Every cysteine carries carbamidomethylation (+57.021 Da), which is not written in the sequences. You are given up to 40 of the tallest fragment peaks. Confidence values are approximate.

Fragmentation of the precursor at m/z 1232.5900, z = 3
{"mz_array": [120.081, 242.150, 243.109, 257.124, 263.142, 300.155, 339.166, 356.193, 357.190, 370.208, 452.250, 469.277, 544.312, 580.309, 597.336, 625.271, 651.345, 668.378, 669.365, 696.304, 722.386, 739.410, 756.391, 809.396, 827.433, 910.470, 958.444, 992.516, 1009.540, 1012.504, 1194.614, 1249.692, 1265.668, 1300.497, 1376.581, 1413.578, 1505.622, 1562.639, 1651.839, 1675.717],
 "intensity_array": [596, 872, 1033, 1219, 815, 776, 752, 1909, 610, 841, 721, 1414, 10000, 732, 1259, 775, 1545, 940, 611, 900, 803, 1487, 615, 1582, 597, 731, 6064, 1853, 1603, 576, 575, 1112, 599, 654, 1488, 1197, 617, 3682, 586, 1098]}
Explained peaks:
y2	263.14
y8	958.44
y12	1376.58
y13	1505.62
y14	1562.64
y15	1675.72
b2	243.11
b3	356.19
b4	469.28
b5	597.34
b6	668.38
b7	739.41
b9	910.47
b10	1009.54
b12	1194.61
b13	1265.67
b17	1651.84
b3-NH3	339.17
b4-NH3	452.25
b5-NH3	580.31
b6-NH3	651.35
b7-NH3	722.39
b10-NH3	992.52
internal LQ	242.15
internal QQ	257.12
internal GEL	300.16
internal LQQ	370.21
internal PHFQD	625.27
internal PHFQDA	696.30
imm. F	120.08
First choice: QNLLQAAGNVGQASGELLQQIGESDTDPHFQDALM
Probability correct: 98%
PTMs: none | Calculated monoisotopic mass: 3694.7533 Da | Bonds covered: 17 of 34 | Protein: Talin-1 (TLN1, Q9Y490) | Protein's organism: Homo sapiens | Neutral mass: 3694.748 Da | Order not shown by the fragments: Q1-N2, G8-N9, G11-Q12, S14-L17, L18-Q20, S24-D27, P28-A33, L34-M35

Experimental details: The sample comes from Homo sapiens. Recorded for this sample: material: cells. Precursors were fragmented using HCD.